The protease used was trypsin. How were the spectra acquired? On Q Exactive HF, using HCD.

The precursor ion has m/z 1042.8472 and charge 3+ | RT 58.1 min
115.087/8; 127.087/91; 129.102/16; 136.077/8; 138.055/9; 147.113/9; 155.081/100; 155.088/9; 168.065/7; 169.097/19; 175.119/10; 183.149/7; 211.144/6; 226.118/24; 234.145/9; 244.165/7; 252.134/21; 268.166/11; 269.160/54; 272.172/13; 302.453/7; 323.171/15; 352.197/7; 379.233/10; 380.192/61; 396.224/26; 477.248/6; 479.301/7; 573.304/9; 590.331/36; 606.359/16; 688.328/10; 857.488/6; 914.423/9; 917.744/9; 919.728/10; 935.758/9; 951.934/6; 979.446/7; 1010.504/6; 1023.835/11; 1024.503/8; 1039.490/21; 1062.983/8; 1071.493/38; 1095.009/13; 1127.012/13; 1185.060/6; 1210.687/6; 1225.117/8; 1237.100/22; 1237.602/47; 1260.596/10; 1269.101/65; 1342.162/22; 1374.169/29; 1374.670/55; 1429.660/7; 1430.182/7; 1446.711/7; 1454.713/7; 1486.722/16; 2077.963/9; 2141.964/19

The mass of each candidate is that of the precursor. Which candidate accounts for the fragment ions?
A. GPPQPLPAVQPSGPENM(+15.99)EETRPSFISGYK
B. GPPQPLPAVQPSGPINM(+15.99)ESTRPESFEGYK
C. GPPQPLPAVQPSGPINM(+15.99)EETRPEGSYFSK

C
Ion matches (b and y): 14 for A, 15 for B and 18 for C.

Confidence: very strong
Fragment assignments:
147.11  y_1
234.15  y_2
688.33  y_6
914.42  y_8
1429.66  y_12
979.45  y_17++
2141.96  y_19
1071.49  y_19++
1185.06  y_21++
1269.10  y_23++
1374.17  y_25++
1486.72  y_27++
1023.84  y_28+++
155.08  b_2
252.13  b_3
380.19  b_4
477.25  b_5
590.33  b_6
857.49  b_9
129.10  y_1-H2O
1039.49  y_19-CH4SO++
1062.98  y_19-NH3++
1127.01  y_20-NH3++
1237.10  y_23-CH4SO++
1260.60  y_23-NH3++
1342.16  y_25-CH4SO++
573.30  b_6-NH3
127.09  a_2
352.20  a_4
169.10  int(PA)
183.15  int(PL-CO)
211.14  int(PL)
226.12  int(PQ)
268.17  int(PAV)
323.17  int(PPQ)
379.23  int(PLPA)
396.22  int(PAVQ)
606.36  int(PLPAVQ)
136.08  imm Y
1237.60  y_23-CH4SO++ iso1
1374.67  y_25++ iso1